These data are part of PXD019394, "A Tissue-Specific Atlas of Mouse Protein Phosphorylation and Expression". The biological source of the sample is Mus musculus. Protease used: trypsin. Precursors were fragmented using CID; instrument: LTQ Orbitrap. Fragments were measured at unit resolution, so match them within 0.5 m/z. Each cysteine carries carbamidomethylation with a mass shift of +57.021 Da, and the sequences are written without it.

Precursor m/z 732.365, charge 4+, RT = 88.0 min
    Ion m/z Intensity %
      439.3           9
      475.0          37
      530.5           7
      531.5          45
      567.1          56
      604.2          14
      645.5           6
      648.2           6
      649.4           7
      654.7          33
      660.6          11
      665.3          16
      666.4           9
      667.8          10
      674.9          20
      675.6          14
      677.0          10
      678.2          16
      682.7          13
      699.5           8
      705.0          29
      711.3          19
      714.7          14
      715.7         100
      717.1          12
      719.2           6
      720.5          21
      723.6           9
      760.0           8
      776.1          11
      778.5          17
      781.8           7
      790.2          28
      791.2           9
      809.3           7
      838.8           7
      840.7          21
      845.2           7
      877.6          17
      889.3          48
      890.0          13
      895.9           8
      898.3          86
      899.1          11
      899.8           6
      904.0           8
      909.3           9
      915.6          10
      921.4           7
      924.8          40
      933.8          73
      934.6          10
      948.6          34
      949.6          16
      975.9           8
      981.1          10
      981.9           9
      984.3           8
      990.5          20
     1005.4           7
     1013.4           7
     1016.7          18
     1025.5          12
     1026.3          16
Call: LEQM[Oxidation]FLVALADTVATTSTELDENRDK (99%)
Calculated monoisotopic mass: 2925.4277 Da
Intensity explained: 48%
Backbone bonds with an ion: 10 of 25
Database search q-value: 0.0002
Protein match: DmX-like protein 2 (Dmxl2, Q8BPN8)
Residues: 1528-1553
Organism: Mus musculus
Measured neutral mass: 2925.431 Da
Residues the ladder does not order: L1-F5, V13-A14, T15-E19, L20-K26
Fragment assignments: b13-H2O++ at 715.7, y16++ at 898.3, y17++ at 933.8, b10++ at 567.1, y7+ at 889.3, b8+ at 948.6, y11++ or y18-H2O+++ at 654.7, y14++ at 790.2, y15++ at 840.7, b6+ at 778.5, b7+ at 877.6, b5+ at 665.3, b8+ 13C at 949.6, y19++ at 1025.5, b5+ 13C at 666.4, b14++ at 760.0